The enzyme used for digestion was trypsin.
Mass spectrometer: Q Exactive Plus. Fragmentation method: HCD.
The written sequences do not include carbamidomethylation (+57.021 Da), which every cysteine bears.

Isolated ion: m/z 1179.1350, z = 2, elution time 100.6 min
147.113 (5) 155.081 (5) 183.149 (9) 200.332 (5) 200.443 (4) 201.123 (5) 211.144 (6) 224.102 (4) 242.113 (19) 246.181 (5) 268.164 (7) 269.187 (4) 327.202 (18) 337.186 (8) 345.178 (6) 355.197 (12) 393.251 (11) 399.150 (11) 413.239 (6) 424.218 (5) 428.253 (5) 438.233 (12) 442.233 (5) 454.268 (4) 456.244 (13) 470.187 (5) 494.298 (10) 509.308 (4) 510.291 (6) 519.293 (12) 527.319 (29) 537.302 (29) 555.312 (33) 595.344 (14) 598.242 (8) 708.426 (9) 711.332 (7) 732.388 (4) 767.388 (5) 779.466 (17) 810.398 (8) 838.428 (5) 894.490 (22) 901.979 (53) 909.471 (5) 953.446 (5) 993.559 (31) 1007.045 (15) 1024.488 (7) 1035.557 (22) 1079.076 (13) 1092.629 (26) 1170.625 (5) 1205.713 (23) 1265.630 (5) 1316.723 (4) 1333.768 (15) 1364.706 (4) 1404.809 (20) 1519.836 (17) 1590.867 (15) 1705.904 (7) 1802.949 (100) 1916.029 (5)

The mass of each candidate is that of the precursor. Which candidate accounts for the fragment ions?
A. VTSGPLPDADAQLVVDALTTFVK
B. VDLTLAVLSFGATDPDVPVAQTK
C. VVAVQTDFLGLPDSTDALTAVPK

A. In terms of matched b and y ions, the counts are 32 for A, 1 for B and 1 for C.

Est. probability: 0.99
Annotation:
| m/z | ion |
|---|---|
| 147.113 | y1 |
| 155.081 | internal-GP |
| 183.149 | internal-PL-CO |
| 201.123 | b2 |
| 211.144 | internal-PL |
| 224.102 | internal-SGP-H2O |
| 242.113 | internal-SGP |
| 246.181 | y2 |
| 268.164 | internal-GPL |
| 345.178 | b4 |
| 355.197 | internal-SGPL |
| 393.251 | y3 |
| 399.150 | internal-PDAD |
| 424.218 | b5-H2O |
| 442.233 | b5 |
| 470.187 | internal-PDADA |
| 494.298 | y4 |
| 527.319 | a6 |
| 537.302 | b6-H2O |
| 555.312 | b6 |
| 595.344 | y5 |
| 598.242 | internal-PDADAQ |
| 708.426 | y6 |
| 767.388 | b8 |
| 779.466 | y7 |
| 838.428 | b9 |
| 894.490 | y8 |
| 901.979 | y17++ |
| 953.446 | b10 |
| 993.559 | y9 |
| 1007.045 | y19++ |
| 1024.488 | b11 |
| 1035.557 | y20++ |
| 1079.076 | y21++ |
| 1092.629 | y10 |
| 1170.625 | p-NH3++ |
| 1205.713 | y11 |
| 1265.630 | b13 |
| 1333.768 | y12 |
| 1364.706 | b14 |
| 1404.809 | y13 |
| 1519.836 | y14 |
| 1590.867 | y15 |
| 1705.904 | y16 |
| 1802.949 | y17 |
| 1916.029 | y18 |